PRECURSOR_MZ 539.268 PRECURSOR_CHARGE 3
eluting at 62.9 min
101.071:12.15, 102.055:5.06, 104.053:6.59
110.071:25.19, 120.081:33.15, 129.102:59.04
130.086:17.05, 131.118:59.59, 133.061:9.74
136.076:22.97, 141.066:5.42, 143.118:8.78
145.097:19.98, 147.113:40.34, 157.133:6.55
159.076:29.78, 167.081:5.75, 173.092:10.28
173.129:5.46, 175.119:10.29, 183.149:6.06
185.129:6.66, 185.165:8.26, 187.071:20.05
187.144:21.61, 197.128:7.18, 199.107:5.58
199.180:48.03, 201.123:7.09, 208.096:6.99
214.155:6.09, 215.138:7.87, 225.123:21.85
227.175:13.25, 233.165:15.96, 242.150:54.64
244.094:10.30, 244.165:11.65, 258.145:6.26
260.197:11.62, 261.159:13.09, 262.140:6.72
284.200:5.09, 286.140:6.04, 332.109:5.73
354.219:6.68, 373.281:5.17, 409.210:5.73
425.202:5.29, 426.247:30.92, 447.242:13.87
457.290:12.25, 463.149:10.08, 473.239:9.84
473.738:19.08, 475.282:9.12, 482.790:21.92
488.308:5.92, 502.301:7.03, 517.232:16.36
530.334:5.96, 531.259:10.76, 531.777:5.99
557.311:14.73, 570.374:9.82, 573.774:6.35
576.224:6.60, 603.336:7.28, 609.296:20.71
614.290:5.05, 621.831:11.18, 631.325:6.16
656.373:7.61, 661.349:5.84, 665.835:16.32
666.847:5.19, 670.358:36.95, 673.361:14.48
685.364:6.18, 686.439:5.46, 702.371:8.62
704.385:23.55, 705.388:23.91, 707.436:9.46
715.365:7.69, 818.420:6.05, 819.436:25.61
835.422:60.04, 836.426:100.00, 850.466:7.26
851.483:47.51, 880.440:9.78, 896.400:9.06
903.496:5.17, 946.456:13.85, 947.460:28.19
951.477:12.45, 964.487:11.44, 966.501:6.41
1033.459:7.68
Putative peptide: DAVIALHEDNIYDK (0.99)
Modified residues: none; Matched intensity: 23%; Bonds covered: 9 of 13; Measured neutral mass: 1614.782 Da; Residues whose order the peaks leave open: D1-A2, E8-I11
Identified fragments: y1-H2O+ (129.102), y1+ (147.113), a2+ (159.076), imm(H) (110.071), imm(Y) (136.076), y10++ (609.296), b2+ (187.071), b9-H2O++ (473.738), y1-NH3+ (130.086), y8++ (517.232), y11++ (665.835), b9-H2O+ (946.456), y7+ (896.400), y12++ (715.365), y8+ (1033.459), y2+ (262.140), y9++ (573.774), a3+ (258.145), b3+ (286.140), y3+ (425.202), imm(E) (102.055)
Probably mixed in: LQMTDDIIK/2 at m/z 538.79, with b2+ (242.150), y2+ (260.197), y3+ (373.281), y4+ (488.308), y5+ (603.336), y6+ (704.385), y7+ (835.422)

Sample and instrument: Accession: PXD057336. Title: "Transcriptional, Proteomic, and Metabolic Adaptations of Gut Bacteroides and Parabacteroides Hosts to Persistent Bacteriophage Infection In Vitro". The protease here was trypsin. The spectra come from Orbitrap Exploris 480, and fragmentation was by HCD.